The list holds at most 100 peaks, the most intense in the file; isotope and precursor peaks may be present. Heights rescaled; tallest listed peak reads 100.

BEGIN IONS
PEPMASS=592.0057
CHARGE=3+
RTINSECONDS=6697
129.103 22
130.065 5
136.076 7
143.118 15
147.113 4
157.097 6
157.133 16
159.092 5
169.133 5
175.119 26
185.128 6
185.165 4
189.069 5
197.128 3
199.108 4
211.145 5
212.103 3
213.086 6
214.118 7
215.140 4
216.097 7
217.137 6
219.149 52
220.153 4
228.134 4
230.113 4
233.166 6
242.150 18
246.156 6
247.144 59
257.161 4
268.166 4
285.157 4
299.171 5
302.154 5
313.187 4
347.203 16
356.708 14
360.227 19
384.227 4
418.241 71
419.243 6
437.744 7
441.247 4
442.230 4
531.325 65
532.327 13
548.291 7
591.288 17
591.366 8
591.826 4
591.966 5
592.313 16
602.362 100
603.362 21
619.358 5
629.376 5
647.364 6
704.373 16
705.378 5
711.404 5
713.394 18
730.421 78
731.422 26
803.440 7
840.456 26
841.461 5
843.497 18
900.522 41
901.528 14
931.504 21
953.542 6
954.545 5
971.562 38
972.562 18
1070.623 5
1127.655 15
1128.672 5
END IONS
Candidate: VFIMGVGVAGLQAIATAR
How sure: 99%
Calculated mass: 1772.9971 Da; Precursor mass error: -1.0 ppm; Explained intensity: 80%; Cleavages seen: 15 of 17; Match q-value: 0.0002; Measured neutral mass: 1772.995 Da; Residues whose order the peaks leave open: V1-F2, M4-G5
Matched peaks: 175.119 = y1 | 246.156 = y2 | 347.203 = y3 | 418.241 = y4 | 531.325 = y5 | 602.362 = y6 | 730.421 = y7 | 843.497 = y8 | 900.522 = y9 | 971.562 = y10 | 1070.623 = y11 | 1127.655 = y12 | 247.144 = b2 | 360.227 = b3 | 548.291 = b5 | 647.364 = b6 | 704.373 = b7 | 803.440 = b8 | 931.504 = b10 | 257.161 = y5-H2O^2 | 713.394 = y7-NH3 | 356.708 = y7-H2O^2 | 219.149 = a2 | 129.103 = GV-CO internal | 157.097 = GV internal | 157.133 = AI-CO internal | 185.128 = AI internal | 189.069 = MG internal | 214.118 = GVG internal | 228.134 = GVA internal | 242.150 = LQ internal | 285.157 = GVAG internal | 299.171 = GLQ internal | 302.154 = IMG internal | 313.187 = LQA internal | 384.227 = QAIA internal | 220.153 = a2 13C | 419.243 = y4 13C | 532.327 = y5 13C | 603.362 = y6 13C | 705.378 = b7 13C | 731.422 = y7 13C | 901.528 = y9 13C | 972.562 = y10 13C

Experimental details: Organism of origin: Methylocystis hydrogenophila. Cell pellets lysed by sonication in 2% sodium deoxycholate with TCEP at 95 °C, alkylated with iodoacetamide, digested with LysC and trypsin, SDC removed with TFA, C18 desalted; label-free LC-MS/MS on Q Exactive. Sample details: strain: SC2; material: cells. Digestion: trypsin. Acquired on Q Exactive.